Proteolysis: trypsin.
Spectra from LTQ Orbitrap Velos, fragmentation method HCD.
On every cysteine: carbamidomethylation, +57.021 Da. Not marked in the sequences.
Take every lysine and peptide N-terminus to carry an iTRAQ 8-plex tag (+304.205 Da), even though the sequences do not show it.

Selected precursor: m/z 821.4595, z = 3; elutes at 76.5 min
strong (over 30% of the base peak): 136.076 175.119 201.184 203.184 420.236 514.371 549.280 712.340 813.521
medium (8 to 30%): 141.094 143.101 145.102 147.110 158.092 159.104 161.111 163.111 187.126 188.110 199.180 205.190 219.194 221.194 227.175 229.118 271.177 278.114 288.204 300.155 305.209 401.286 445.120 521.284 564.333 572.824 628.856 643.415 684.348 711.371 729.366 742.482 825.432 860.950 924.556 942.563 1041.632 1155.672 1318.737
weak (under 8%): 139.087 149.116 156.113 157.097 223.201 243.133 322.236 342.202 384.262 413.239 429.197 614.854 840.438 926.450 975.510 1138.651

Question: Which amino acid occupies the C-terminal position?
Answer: Arginine [R].

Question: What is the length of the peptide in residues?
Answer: 15 residues in total.

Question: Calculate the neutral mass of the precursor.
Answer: Subtract 1.00728 from the m/z and multiply the result by 3: 2461.357 Da.

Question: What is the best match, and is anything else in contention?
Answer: DEYKYNVEAVELLIR - firm

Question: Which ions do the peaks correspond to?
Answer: 136.076 [imm(Y)], 158.092 [y1-NH3], 175.119 [y1], 199.180 [int. LL-CO], 227.175 [int. LL], 229.118 [int. VE], 243.133 [int. EL], 271.177 [y2-NH3], 278.114 [int. YN], 288.204 [y2], 300.155 [int. VEA], 305.209 [whole tag], 342.202 [int. VEL], 384.262 [y3-NH3], 401.286 [y3], 413.239 [int. AVEL], 420.236 [b1], 429.197 [int. EAVE], 514.371 [y4], 521.284 [a2], 549.280 [b2], 572.824 [b4(2+)], 643.415 [y5], 684.348 [a3], 711.371 [b6(2+)], 712.340 [b3], 742.482 [y6], 813.521 [y7], 825.432 [b8(2+)], 860.950 [b9(2+)], 924.556 [y8-H2O], 942.563 [y8], 1041.632 [y9], 1138.651 [y10-NH3], 1155.672 [y10], 1318.737 [y11]

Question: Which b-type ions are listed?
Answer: b1, b2, b3, b4, b6, b8 and b9.

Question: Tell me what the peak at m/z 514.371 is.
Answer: That peak, m/z 514.371, is y4: the last 4 residues (LLIR), charge 1+.

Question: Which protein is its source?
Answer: CCR4-NOT transcription complex, subunit 1 (Cnot1, G3V7M0, Rattus norvegicus), residues 1719 to 1733.